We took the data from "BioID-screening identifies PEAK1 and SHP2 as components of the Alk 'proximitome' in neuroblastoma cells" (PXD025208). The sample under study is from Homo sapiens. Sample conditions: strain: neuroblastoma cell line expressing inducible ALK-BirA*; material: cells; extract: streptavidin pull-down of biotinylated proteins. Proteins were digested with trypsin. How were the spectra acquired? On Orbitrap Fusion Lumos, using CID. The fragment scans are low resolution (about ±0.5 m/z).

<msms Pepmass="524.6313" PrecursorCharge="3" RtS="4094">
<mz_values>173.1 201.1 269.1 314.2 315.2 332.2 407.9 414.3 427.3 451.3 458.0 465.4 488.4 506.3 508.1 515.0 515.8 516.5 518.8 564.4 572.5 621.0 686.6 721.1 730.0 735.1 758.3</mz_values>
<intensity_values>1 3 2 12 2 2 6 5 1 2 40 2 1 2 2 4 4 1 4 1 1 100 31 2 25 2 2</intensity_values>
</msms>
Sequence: ISMPDVDLHLK[TMTpro]
Match confidence: very strong
Modified residues: a TMTpro tag on K11 | Formula: C64[13C]7H119N15[15N]2O20S | Theoretical neutral mass: 1570.8714 Da | Intensity explained: 90% | Cleavages seen: 6 of 10 | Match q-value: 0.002 | Protein: Neuroblast differentiation-associated protein AHNAK (AHNAK, Q09666) | Taxon: Homo sapiens | Measured neutral mass: 1570.872 Da
Explained peaks:
y(8)^2+ 621.0
y(9)^3+ 458.0
y(9)^2+ 686.6
y(10)^2+ 730.0
b(3)-H2O 314.2
y(4)^2+ 407.9
y(8)^3+ 414.3
y(6)^2+ 515.0
prec-H2O^3+ 518.8
b(2) 201.1
y(1) 451.3
b(3) 332.2